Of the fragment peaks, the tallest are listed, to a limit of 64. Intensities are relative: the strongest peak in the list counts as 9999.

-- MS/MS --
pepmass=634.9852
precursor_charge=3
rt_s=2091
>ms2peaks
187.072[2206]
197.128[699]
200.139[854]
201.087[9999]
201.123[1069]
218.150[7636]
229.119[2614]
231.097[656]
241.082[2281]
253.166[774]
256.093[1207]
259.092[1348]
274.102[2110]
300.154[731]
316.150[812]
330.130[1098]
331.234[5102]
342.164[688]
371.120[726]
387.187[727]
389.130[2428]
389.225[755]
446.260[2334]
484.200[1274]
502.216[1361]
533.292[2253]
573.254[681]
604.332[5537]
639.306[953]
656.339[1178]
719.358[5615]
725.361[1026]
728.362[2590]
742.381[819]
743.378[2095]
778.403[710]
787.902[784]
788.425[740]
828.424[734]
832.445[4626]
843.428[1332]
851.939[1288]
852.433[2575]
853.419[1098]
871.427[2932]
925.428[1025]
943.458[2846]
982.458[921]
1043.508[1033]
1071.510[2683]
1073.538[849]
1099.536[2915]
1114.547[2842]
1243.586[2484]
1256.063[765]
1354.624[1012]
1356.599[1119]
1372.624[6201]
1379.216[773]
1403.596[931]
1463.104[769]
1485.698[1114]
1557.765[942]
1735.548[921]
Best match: AEEELRQSQLDASDLAK [very strong, 99%]
Formula: C78H131N23O32; Intensity explained: 64%; Bond coverage: 11 of 16; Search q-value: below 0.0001; Protein match: Paraflagellar rod protein 2C (LMXM_16_1430, E9AQV6); Residues: 228-244; Residues the ladder does not order: A1-E2, E4-R6, Q7-S8, A16-K17
Marked peaks: int. DA at 187.07 | y2-H2O at 200.14 | b2 at 201.09 | y2-NH3 at 201.12 | y2 at 218.15 | int. LD at 229.12 | int. EE-CO at 231.10 | int. EE-H2O at 241.08 | int. DAS-H2O at 256.09 | int. EE at 259.09 | int. DAS at 274.10 | int. LDA at 300.15 | int. SDL at 316.15 | b3 at 330.13 | y3 at 331.23 | int. LDAS at 387.19 | int. DASD at 389.13 | y4 at 446.26 | y5 at 533.29 | y6 at 604.33 | y7 at 719.36 | b6 at 728.36 | y14-H2O++ at 778.40 | y8 at 832.45 | y15-NH3++ at 843.43 | y15++ at 851.94 | y15++ M+1 at 852.43 | b8-H2O at 925.43 | b8 at 943.46 | a9 at 1043.51 | b9 at 1071.51

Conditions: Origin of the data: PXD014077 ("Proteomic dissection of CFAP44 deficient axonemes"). Taxonomy: Leishmania mexicana MHOM/GT/2001/U1103. Recorded for this sample: strain: MHOM/GT/2001/U1103 Cas9 T7; material: flagellar skeletons (axonemes) of promastigotes; genotype: parental (Cas9 T7); extract: detergent- and salt-insoluble flagellar skeleton fraction. The proteins underwent trypsin digestion. Run on Q Exactive, fragmented with HCD.